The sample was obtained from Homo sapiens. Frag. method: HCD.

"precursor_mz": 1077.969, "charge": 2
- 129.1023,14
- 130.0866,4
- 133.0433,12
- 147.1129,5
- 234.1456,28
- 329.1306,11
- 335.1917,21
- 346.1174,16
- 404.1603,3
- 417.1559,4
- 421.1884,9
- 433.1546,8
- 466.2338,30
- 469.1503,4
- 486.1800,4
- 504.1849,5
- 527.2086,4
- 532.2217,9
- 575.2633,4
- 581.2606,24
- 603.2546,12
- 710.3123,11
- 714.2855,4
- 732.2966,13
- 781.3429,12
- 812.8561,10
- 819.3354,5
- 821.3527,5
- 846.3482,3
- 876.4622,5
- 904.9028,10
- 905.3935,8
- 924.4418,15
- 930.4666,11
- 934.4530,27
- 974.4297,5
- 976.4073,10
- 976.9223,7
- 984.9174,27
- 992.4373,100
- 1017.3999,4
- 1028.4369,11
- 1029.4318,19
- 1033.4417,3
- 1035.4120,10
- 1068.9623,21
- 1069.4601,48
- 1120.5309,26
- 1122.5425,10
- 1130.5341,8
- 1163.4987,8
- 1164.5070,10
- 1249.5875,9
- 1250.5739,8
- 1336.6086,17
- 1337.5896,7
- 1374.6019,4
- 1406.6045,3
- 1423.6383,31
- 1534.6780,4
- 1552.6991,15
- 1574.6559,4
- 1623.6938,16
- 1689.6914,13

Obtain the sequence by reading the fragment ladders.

The precursor, m/z 1077.969 with charge state 2+, has neutral mass 2153.923 Da.

y ladder from the C-terminus, baseline water + proton = 19.018:
y1 147.1129: +128.0951 = K
y2 234.1456: +87.0327 = S
y3 335.1917: +101.0461 = T
y4 466.2338: +131.0421 = M
y5 581.2606: +115.0268 = D
y6 710.3123: +129.0517 = E
y7 781.3429: +71.0306 = A
y9 992.4373: +211.0944 = possibly N + P
y10 1120.5309: +128.0936 = K
y11 1249.5875: +129.0566 = E
y12 1336.6086: +87.0211 = S
y13 1423.6383: +87.0297 = S
y14 1552.6991: +129.0608 = E
MH+ minus the last y ion: 602.23 = a stretch that the mass alone does not identify

b-ion ladder, read starting at the N-terminus, from a single proton (1.007):
b ion 404.1603: +403.1530 = a stretch that the mass alone does not identify
b ion 532.2217: +128.0614 = Q
b ion 603.2546: +71.0329 = A
b ion 732.2966: +129.0420 = E
b ion 819.3354: +87.0388 = S
b ion 1035.4120: +216.0766 = possibly D + T, or E + S
b ion 1163.4987: +128.0867 = K
b ion 1374.6019: +211.1032 = possibly N + P
b ion 1689.6914: +315.0895 = a stretch that the mass alone does not identify

The steps fix <gap 403.1530>QAESSEK<gap 211.1032>AEDMTSK, where a mass stands for residues that they leave open.

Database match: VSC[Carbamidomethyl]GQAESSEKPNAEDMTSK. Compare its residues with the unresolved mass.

Gap 403.1530 -> VSC[Carbamidomethyl]G (403.153)
Gap 211.1032 -> PN (211.096)
Whole peptide: calculated 2153.921 Da, measured 2153.923.

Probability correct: 0.99
Fragment matches: 129.1023 = y1-18, 130.0866 = y1-17, 133.0433 = immonium C(cam), 147.1129 = y1, 234.1456 = y2, 329.1306 = b3-18, 335.1917 = y3, 346.1174 = int(C[Carbamidomethyl]GQ), 404.1603 = b4, 417.1559 = int(C[Carbamidomethyl]GQA), 433.1546 = int(ESSE), 466.2338 = y4, 527.2086 = int(PNAED), 532.2217 = b5, 575.2633 = a6, 581.2606 = y5, 603.2546 = b6, 710.3123 = y6, 714.2855 = b7-18, 732.2966 = b7, 781.3429 = y7, 819.3354 = b8, 904.9028 = y17^2+, 974.4297 = y9-18, 976.4073 = y18-17^2+, 984.9174 = y18^2+, 992.4373 = y9, 1017.3999 = b10-18, 1028.4369 = y19^2+, 1035.4120 = b10, 1068.9623 = precursor-18^2+, 1069.4601 = precursor-17^2+, 1120.5309 = y10, 1163.4987 = b11, 1164.5070 = b11 isotope, 1249.5875 = y11, 1336.6086 = y12, 1374.6019 = b13, 1406.6045 = y13-17, 1423.6383 = y13, 1534.6780 = y14-18, 1552.6991 = y14, 1574.6559 = b15, 1623.6938 = y15, 1689.6914 = b16